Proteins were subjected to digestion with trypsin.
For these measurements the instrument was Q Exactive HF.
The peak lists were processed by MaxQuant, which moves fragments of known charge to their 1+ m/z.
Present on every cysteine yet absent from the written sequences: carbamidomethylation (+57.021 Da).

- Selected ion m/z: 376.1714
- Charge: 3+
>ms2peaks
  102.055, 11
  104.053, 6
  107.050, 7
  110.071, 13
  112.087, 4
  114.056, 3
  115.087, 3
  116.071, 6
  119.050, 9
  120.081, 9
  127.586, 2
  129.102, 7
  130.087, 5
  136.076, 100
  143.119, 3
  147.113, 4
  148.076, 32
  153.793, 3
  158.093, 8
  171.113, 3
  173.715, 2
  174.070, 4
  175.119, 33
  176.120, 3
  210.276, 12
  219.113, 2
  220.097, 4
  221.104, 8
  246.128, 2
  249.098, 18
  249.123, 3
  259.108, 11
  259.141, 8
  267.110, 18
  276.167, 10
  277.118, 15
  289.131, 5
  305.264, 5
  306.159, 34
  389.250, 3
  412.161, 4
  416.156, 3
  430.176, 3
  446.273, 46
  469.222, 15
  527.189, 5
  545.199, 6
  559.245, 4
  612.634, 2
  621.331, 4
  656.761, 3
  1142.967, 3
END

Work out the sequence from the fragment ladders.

At charge 3+, a precursor m/z of 376.1714 gives a neutral mass of 1125.492 Da.

The y ions, taken from the C-terminus, build up from water plus a proton (19.018):
y1 175.119: +156.101 = R
y2 306.159: +131.040 = M
y3 469.222: +163.063 = Y
Going from the last y ion to the whole peptide (MH+): 657.28 = residues left unassigned

b series, read from the N-terminus, beginning at a proton (1.007):
b2 267.110: +266.103 = a gap that may be E + H (this step gives no order)
b3 430.176: +163.066 = Y
b4 545.199: +115.023 = D

Between the cleavages of b 545.199 and y 469.222, by the precursor mass: 113.09 = L/I

So far the sequence reads <266.103>YDLYMR, with masses in place of the unread parts. Each L may be isoleucine.

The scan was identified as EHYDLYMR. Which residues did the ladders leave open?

- EH: calculated 266.102, observed 266.103
Whole peptide: calculated 1125.491 Da, measured 1125.492.

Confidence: 0.99
Peaks accounted for: a_1 (102.055), Imm-M (104.053), Imm-H (110.071), Imm-R-NH3 (112.087), Imm-Y (136.076), y_1-NH3 (158.093), y_1 (175.119), b_2-H2O (249.098), b_2 (267.110), y_2-NH3 (289.131), y_2 (306.159), b_3-H2O (412.161), int(HYD) (416.156), b_3 (430.176), y_3 (469.222), b_4-H2O (527.189), b_4 (545.199)